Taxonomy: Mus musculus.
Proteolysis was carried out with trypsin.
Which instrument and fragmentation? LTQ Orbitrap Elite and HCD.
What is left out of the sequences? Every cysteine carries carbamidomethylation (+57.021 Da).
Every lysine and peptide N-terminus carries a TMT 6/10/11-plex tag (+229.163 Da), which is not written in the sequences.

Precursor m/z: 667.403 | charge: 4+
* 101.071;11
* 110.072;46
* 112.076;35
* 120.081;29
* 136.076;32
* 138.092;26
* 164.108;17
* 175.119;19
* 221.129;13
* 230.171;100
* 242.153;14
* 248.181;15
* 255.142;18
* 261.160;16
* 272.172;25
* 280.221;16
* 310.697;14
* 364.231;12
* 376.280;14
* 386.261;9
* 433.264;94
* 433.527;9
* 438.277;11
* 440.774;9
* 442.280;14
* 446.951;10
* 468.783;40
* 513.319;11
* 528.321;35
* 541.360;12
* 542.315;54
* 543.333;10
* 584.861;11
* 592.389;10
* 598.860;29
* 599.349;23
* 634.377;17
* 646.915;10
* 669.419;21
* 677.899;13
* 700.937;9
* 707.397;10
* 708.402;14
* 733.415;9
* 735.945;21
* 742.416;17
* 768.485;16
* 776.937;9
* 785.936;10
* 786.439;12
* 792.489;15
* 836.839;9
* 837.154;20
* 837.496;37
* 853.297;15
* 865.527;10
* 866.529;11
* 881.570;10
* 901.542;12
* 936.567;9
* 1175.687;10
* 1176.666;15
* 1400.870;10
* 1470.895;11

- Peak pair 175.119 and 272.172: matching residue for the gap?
  Delta = 97.053; match: proline (P) (residue mass 97.053).

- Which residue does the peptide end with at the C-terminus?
  R, arginine.

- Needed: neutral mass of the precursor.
  Evaluating 4 × (m/z − 1.00728) gives 2665.583 Da.

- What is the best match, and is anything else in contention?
  KYDAFLASESLIKQIPR [confident, 99%]

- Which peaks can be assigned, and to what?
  {"175.119": "y1", "272.172": "y2", "513.319": "y4", "592.389": "y8(2+)", "438.277": "y9(3+)", "1470.895": "y11", "735.945": "y11(2+)", "792.489": "y12(2+)", "901.542": "y14(2+)", "865.527": "b3", "433.264": "b3(2+)", "936.567": "b4", "468.783": "b4(2+)", "542.315": "b5(2+)", "598.860": "b6(2+)", "634.377": "b7(2+)", "677.899": "b8(2+)", "742.416": "b9(2+)", "785.936": "b10(2+)", "255.142": "y2-NH3", "733.415": "b9-H2O(2+)", "776.937": "b10-H2O(2+)", "261.160": "int FL", "101.071": "imm. Q", "120.081": "imm. F", "136.076": "imm. Y", "230.171": "whole tag", "786.439": "b10(2+) isotope", "866.529": "b3 isotope"}

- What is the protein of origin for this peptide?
  Large ribosomal subunit protein uL1 (Rpl10a, P53026), residues 106 to 122.

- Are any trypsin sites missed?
  2; cleavage was missed after K1 and K13.

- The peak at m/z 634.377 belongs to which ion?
  Identity of m/z 634.377: b7(2+) - the first 7 residues (KYDAFLA), charge 2+.